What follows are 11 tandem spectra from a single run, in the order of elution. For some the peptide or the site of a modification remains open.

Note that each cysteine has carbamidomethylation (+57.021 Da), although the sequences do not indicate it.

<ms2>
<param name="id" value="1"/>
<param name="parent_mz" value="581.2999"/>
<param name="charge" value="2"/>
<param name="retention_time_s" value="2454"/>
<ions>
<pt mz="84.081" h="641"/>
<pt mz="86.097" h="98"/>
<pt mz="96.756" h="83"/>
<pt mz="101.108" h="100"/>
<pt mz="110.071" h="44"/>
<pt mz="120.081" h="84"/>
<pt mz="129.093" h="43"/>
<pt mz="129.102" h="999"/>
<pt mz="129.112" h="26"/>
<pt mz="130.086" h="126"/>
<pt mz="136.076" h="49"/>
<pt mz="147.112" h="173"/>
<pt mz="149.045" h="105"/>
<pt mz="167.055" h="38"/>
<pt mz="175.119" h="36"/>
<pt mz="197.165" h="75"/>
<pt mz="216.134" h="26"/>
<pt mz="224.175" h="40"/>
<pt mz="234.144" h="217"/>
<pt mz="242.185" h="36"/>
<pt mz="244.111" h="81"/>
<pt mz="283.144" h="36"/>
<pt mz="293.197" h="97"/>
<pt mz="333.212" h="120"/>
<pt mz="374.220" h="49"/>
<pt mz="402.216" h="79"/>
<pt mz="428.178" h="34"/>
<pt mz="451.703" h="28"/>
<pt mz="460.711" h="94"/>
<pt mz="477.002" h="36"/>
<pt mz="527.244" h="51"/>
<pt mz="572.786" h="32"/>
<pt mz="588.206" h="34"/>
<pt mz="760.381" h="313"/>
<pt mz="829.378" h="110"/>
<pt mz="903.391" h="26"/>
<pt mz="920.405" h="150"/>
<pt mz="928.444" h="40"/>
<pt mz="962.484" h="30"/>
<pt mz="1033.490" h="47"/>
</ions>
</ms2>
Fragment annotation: Imm-K-NH3 (84.081) | Imm-L/I (86.097) | a1 (101.108) | y1-H2O (129.102) | y1-NH3 (130.086) | y1 (147.112) | y2-H2O (216.134) | b2-H2O (224.175) | y2 (234.144) | b2 (242.185) | y3 (333.212) | a3 (374.220) | b3 (402.216) | int PSQD (428.178) | y8-H2O++ (451.703) | y8++ (460.711) | int PSQDV (527.244) | p-NH3++ (572.786) | y7 (760.381) | b7 (829.378) | y8-NH3 (903.391) | y8 (920.405) | b8 (928.444) | y9 (1033.490)
Possible identities:
- KICPSQDVSK (very high)
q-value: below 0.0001

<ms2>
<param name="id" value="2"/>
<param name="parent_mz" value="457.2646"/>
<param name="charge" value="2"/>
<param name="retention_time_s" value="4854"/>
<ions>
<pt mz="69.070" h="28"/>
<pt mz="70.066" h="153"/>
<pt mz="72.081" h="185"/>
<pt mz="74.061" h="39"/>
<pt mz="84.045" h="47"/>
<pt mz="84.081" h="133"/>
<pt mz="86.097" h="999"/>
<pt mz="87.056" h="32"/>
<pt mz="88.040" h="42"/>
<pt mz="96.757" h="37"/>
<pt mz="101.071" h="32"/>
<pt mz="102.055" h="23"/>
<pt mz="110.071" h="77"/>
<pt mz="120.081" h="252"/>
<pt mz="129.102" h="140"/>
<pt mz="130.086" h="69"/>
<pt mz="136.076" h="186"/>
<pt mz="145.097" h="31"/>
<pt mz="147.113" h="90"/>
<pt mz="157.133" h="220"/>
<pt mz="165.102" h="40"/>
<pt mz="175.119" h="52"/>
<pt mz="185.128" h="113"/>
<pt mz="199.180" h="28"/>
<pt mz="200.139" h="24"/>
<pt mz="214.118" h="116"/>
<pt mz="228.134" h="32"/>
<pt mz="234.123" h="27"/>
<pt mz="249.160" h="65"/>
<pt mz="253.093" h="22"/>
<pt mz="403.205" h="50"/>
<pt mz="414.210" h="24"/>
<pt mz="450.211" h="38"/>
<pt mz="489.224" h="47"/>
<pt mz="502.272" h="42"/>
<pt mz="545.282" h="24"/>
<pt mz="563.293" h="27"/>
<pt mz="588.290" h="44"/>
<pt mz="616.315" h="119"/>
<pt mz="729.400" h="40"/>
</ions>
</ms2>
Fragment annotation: Imm-V (72.081) | Imm-L/I (86.097) | Imm-N (87.056) | a2 (157.133) | y1 (175.119) | b2 (185.128) | int IN-CO (200.139) | int NV (214.118) | int IN (228.134) | y3 (403.205) | y4 (502.272) | y5 (616.315) | y6 (729.400)
Possible identities:
- ALINVNNR (very high)
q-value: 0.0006

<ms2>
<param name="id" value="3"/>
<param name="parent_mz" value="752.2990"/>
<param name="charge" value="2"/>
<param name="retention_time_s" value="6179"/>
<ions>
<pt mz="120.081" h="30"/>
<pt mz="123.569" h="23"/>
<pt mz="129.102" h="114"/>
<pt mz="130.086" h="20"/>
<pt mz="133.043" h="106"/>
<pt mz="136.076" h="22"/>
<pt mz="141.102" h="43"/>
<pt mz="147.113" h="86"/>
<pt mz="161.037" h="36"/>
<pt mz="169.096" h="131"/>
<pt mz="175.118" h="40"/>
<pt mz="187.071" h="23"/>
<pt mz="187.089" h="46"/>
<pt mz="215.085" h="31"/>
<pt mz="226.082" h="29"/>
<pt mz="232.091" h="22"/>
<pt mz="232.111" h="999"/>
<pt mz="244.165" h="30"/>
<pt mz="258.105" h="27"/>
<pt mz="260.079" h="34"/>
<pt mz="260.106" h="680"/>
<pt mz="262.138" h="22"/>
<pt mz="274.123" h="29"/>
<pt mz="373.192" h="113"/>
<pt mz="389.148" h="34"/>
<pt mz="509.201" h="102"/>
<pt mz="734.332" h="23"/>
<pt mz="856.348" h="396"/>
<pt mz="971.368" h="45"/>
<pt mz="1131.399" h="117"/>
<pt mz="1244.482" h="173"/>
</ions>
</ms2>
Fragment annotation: y1-H2O (129.102) | y1-NH3 (130.086) | a1 (133.043) | Imm-Y (136.076) | y1 (147.113) | a2 (232.111) | b2 (260.106) | y2 (262.138) | int IC (274.123) | b3 (373.192) | int ICD (389.148) | y4 (509.201) | y7 (856.348) | y8 (971.368) | y9 (1131.399) | y10 (1244.482)
Possible identities:
- CVICDPSYCSDK (very high)
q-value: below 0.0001

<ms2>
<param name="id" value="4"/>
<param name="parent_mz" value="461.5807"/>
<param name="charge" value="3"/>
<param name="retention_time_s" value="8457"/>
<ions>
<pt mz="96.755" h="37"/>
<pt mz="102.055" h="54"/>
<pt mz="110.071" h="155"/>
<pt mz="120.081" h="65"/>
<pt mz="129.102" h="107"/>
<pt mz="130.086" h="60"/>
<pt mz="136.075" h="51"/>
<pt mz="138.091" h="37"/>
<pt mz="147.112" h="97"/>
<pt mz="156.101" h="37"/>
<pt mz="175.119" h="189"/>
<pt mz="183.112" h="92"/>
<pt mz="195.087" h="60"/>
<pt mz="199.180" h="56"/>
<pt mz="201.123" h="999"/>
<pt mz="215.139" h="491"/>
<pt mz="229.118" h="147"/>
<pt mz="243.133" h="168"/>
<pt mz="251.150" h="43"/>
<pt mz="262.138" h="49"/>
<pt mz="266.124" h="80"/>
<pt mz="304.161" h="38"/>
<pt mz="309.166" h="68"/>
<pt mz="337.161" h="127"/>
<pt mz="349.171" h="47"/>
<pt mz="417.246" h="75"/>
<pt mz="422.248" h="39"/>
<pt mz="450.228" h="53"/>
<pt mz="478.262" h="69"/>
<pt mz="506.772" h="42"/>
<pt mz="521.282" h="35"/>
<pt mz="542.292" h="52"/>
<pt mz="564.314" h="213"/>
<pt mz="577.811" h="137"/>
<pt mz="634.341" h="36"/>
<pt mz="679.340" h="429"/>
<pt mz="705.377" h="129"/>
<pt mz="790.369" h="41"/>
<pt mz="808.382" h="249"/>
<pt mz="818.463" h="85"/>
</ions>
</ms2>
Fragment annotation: Imm-H (110.071) | y1-H2O (129.102) | y1-NH3 (130.086) | y1 (147.112) | int GH (195.087) | a2 (201.123) | int LT (215.139) | b2 (229.118) | int HI (251.150) | y2 (262.138) | int AGH (266.124) | int AAGH (337.161) | y3 (349.171) | y9++ (478.262) | y10++ (506.772) | y11++ (542.292) | y12++ (577.811) | y6 (634.341) | y7 (705.377) | y8 (818.463)
Possible identities:
- DLAAGHIAALTSDK (very high)
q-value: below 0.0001
Probably co-isolated: IEDFLER, 2+, precursor 461.24. Ions: y1 (175.119) | b2 (243.133) | y2 (304.161) | y3 (417.246) | y4 (564.314) | y5 (679.340) | y6 (808.382)

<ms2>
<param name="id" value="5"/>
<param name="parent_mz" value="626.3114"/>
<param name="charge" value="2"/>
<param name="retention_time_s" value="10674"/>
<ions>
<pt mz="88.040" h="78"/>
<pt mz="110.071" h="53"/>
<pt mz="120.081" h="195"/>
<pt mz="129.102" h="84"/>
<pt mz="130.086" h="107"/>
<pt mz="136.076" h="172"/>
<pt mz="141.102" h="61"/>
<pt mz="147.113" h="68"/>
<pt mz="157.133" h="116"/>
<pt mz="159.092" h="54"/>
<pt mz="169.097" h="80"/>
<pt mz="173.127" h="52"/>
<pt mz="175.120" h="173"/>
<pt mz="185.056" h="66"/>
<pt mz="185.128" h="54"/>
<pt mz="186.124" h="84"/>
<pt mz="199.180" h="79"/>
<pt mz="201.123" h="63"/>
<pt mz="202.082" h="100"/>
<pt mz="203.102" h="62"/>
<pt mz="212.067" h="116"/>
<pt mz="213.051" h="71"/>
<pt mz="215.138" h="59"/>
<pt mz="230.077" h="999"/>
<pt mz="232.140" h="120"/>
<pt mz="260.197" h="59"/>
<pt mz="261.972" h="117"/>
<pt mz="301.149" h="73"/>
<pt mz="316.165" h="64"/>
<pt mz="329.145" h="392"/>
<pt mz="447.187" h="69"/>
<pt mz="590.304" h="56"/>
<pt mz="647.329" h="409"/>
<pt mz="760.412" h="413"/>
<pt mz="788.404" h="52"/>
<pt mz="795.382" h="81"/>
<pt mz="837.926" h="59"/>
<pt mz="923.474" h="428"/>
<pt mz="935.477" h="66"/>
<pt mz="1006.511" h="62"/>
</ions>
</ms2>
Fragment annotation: a1 (88.040) | Imm-Y (136.076) | y1 (175.120) | a2 (202.082) | b2-H2O (212.067) | b2-NH3 (213.051) | b2 (230.077) | y2 (232.140) | a3 (301.149) | b3 (329.145) | y5 (590.304) | y6 (647.329) | y7 (760.412) | y8 (923.474)
Possible identities:
- DNVYLGCVVGR (very high)
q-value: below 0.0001

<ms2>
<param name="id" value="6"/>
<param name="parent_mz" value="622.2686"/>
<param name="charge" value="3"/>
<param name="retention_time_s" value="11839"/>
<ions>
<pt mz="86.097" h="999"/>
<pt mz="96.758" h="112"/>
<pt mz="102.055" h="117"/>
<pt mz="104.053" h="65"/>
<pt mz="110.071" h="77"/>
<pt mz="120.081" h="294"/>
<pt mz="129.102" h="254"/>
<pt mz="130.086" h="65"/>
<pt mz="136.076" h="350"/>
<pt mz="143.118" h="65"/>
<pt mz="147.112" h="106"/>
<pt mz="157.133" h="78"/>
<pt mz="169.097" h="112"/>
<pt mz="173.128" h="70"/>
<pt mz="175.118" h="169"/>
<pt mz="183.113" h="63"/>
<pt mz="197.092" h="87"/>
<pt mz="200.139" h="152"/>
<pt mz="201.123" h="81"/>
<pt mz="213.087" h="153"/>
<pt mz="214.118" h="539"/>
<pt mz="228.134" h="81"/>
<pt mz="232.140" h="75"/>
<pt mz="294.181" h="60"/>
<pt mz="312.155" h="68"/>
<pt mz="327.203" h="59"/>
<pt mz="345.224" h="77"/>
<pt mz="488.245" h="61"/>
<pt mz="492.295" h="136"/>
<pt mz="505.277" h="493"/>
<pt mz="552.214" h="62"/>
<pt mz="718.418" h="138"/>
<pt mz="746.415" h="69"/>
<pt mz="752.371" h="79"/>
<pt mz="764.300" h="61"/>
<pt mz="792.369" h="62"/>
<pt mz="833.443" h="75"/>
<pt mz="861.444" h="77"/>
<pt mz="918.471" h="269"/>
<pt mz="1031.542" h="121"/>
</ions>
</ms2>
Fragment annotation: Imm-L/I (86.097) | Imm-E (102.055) | Imm-M (104.053) | Imm-H (110.071) | Imm-F (120.081) | Imm-Y (136.076) | y1 (175.118) | y2 (232.140) | y3 (345.224) | y4 (492.295) | b5 (552.214) | y6 (752.371) | b7 (764.300)
Possible identities:
- DGQHNPDYDAEMFLGR (high)
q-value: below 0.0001
Probably co-isolated: VNLGDQLPNFK, 2+, precursor 622.84. Ions: y1 (147.112) | b2 (214.118) | y2 (294.181) | b3 (327.203) | y4 (505.277) | y6 (746.415) | y7 (861.444) | y8 (918.471)

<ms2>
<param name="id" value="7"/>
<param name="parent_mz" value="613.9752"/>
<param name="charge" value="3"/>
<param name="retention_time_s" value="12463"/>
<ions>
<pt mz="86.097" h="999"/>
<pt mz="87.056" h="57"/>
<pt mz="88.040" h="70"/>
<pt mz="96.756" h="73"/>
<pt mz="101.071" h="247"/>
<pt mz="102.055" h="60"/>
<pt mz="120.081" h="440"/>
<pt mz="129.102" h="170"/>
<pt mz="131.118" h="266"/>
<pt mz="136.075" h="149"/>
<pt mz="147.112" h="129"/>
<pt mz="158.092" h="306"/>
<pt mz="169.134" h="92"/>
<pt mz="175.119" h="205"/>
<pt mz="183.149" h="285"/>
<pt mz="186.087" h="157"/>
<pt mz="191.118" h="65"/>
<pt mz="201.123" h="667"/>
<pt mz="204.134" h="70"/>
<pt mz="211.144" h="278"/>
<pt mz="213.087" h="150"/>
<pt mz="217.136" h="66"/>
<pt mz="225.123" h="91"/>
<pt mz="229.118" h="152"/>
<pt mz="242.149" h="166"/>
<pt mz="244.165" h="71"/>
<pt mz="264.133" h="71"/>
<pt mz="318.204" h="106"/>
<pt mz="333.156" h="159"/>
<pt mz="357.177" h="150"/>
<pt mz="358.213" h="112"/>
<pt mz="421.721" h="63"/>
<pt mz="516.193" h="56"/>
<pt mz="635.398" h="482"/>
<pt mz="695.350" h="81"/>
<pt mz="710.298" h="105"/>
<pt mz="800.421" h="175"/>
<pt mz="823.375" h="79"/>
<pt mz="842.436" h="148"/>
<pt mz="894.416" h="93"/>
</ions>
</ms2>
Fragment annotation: Imm-L/I (86.097) | a1 (88.040) | Imm-Q (101.071) | Imm-Y (136.075) | y1-NH3 (158.092) | y1 (175.119) | int PI-CO (183.149) | a2 (201.123) | int PI (211.144) | int PD (213.087) | b2 (229.118) | int IQ (242.149) | y5++ (318.204) | b3 (357.177) | int PDSTD (516.193) | y5 (635.398)
Possible identities:
- DIQYPDSTDAVPIIHR (high)
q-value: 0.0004

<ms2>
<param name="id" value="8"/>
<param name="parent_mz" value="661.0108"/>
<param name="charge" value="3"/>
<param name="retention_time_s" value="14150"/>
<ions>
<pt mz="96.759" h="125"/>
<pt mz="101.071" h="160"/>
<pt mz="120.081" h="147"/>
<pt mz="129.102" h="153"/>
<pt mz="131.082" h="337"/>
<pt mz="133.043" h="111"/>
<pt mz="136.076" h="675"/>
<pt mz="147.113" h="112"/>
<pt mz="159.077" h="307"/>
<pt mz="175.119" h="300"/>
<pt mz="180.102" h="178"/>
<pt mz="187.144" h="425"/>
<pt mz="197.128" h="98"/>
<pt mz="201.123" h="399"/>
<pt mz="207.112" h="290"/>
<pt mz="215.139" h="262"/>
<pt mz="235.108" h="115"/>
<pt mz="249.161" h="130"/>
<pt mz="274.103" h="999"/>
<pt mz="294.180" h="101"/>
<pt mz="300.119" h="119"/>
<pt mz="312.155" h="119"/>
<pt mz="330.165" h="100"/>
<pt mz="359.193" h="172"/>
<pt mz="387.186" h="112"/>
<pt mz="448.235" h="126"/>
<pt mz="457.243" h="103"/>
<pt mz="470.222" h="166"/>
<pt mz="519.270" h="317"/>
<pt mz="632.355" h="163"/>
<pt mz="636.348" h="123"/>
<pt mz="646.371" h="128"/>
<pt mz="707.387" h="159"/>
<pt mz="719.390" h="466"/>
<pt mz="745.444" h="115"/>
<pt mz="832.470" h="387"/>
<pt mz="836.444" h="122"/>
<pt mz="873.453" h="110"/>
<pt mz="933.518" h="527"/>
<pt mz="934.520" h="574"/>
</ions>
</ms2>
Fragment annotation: Imm-Q (101.071) | y1-H2O (129.102) | Imm-Y (136.076) | y1 (147.113) | y2-NH3 (201.123) | a2 (207.112) | b2 (235.108) | y6 (646.371) | y7 (745.444)
Possible identities:
- AYSETVPGTTTQVLSDIAK (low)
Probably co-isolated: SADITLSIACLR, 2+, precursor 660.35. Ions: b2 (159.077) | y1 (175.119) | b3 (274.103) | b4 (387.186) | y3 (448.235) | y4 (519.270) | y5 (632.355) | y6 (719.390) | y7 (832.470) | y8 (933.518)

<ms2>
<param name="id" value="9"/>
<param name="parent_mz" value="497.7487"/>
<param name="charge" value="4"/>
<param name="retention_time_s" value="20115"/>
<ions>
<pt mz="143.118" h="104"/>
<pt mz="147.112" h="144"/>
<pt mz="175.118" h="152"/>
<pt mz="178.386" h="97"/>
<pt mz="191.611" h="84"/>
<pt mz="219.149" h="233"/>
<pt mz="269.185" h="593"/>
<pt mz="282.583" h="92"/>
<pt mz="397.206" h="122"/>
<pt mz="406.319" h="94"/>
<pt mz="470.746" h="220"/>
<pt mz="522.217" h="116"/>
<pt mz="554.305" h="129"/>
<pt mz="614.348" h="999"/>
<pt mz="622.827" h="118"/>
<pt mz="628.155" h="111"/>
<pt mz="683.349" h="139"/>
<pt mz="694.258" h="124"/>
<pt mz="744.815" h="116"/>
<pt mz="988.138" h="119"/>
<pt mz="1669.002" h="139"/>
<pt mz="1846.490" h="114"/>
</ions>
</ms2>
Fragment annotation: y1 (175.118) | y8++ (470.746) | b4 (522.217) | y4 (554.305) | y5 (683.349) | b6 (694.258)
Possible identities:
- DDKYGDLQISAVEHELR (high)
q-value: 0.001

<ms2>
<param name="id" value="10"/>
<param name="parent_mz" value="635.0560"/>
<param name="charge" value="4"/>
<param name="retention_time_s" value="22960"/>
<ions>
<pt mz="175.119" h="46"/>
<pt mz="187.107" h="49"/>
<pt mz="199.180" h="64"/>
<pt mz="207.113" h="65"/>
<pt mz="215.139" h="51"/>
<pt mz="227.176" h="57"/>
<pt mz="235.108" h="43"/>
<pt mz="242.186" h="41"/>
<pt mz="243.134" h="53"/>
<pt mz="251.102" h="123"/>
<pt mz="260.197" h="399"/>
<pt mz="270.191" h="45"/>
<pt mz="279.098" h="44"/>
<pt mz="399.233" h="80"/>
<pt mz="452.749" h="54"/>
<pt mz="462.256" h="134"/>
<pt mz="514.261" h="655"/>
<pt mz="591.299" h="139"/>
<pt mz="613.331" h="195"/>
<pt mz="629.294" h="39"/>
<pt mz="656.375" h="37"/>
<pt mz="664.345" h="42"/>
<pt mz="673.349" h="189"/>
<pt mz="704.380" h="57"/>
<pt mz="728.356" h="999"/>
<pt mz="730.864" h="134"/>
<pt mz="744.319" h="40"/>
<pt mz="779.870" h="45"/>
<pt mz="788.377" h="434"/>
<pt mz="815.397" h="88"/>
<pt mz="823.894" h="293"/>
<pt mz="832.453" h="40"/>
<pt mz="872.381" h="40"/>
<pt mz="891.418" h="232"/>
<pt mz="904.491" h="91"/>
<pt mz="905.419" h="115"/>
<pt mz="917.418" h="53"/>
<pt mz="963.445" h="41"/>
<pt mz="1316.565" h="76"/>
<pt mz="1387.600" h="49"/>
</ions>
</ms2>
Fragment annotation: int YA-CO (207.113) | int LE-CO (215.139) | int YA (235.108) | y2-H2O (242.186) | int LE (243.134) | int DY-CO (251.102) | y2 (260.197) | b2 (270.191) | int DY (279.098) | b3 (399.233) | y4 (462.256) | b4 (514.261) | y5 (591.299) | b5 (613.331) | y11-H2O++ (664.345) | y11++ (673.349) | y6 (704.380) | b6 (728.356) | y12++ (730.864) | y13-NH3++ (779.870) | y13++ (788.377) | y14++ (823.894) | y7 (832.453) | b7 (891.418) | y15++ (905.419) | b15++ (917.418)
Possible identities:
- RLEDVDYADDERIDQIESDLK (very high)
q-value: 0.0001

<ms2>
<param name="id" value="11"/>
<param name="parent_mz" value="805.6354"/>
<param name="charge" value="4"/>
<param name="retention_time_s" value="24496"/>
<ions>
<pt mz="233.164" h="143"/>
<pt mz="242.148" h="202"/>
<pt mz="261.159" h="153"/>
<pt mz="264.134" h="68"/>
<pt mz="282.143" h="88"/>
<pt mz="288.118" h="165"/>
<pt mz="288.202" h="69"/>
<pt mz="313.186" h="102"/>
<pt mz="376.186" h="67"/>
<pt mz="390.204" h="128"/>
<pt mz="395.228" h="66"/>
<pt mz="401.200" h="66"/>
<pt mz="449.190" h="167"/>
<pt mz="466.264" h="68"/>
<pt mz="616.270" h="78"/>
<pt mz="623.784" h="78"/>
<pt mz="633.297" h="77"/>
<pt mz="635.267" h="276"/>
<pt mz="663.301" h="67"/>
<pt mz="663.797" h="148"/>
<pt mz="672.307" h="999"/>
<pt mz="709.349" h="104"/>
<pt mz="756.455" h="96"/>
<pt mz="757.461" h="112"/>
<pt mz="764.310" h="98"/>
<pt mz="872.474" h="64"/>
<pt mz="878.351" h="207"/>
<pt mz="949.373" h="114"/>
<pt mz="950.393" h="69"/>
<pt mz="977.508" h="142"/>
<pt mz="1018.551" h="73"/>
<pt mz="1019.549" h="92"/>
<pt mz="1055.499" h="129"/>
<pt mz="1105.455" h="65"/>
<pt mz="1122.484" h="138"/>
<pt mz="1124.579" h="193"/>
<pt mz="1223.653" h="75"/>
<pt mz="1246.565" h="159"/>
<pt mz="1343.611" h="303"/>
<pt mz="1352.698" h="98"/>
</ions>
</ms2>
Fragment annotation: int LQ (242.148) | b3-NH3 (282.143) | int SEA (288.118) | int ALQ (313.186) | int LPPS (395.228) | int ISEA (401.200) | y3 (449.190) | int PPSLA (466.264) | b6-NH3 (616.270) | y10++ (623.784) | b6 (633.297) | y4 (635.267) | y11-H2O++ (663.301) | y11-NH3++ (663.797) | y11++ (672.307) | y5 (764.310) | y6 (878.351) | b10-NH3 (1105.455) | b10 (1122.484) | y10 (1246.565) | y11 (1343.611)
Possible identities:
- LANNGYTMQEISEALQLPPSLANEWCNR (high)
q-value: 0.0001

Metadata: Species: Trichoplax sp. H2. Sample conditions: material: whole animals. The protease here was trypsin. The instrument was Q Exactive, and the fragmentation method was HCD.